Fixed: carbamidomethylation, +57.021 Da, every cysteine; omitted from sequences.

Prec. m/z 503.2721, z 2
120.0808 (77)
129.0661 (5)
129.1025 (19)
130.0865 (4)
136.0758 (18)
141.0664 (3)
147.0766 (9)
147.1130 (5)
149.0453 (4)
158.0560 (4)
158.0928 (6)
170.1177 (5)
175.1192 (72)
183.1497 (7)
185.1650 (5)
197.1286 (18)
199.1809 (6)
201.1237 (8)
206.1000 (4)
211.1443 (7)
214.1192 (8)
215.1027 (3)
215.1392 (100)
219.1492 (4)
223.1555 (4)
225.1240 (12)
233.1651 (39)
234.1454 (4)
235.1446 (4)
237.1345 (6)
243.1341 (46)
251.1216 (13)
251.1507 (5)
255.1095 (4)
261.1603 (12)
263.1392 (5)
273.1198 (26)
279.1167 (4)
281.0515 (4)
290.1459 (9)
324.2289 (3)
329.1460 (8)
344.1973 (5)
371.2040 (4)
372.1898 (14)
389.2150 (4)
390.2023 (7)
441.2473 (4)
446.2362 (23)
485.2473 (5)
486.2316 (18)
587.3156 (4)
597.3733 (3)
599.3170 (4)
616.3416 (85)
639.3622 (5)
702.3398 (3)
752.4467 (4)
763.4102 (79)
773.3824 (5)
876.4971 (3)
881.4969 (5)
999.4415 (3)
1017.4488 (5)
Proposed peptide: Q[Deamidated]LFLGGVDR
Chance of being right: 99%
Modifications: deamidation on Q1
Chemical formula: C45H72N12O14
Intensity explained: 74%
From protein: ADP/ATP translocase 1 (SLC25A4, P12235)
Location: 97-105
Assignments: Imm-F 120.0808, y(1)-NH3 158.0928, y(1) 175.1192, int GGV 214.1192, int VD 215.1027, a(2) 215.1392, b(2)-H2O 225.1240, int LF-CO 233.1651, b(2) 243.1341, int LF 261.1603, y(2)-NH3 273.1198, y(2) 290.1459, int GGVD 329.1460, y(3)-H2O 371.2040, b(3)-H2O 372.1898, y(3) 389.2150, b(3) 390.2023, y(4) 446.2362, y(5)-H2O 485.2473, y(5)-NH3 486.2316, b(6)-H2O 599.3170, y(6) 616.3416, y(7) 763.4102, y(8) 876.4971

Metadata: organism=Homo sapiens. Sample details: clinical group: histologically normal; time: fetal; material: heart; extract: basic reversed-phase peptide fractionation; method: basic reversed-phase fractionation, LTQ Orbitrap Elite; fraction: 14. Digest: trypsin. Spectra were acquired by HCD fragmentation.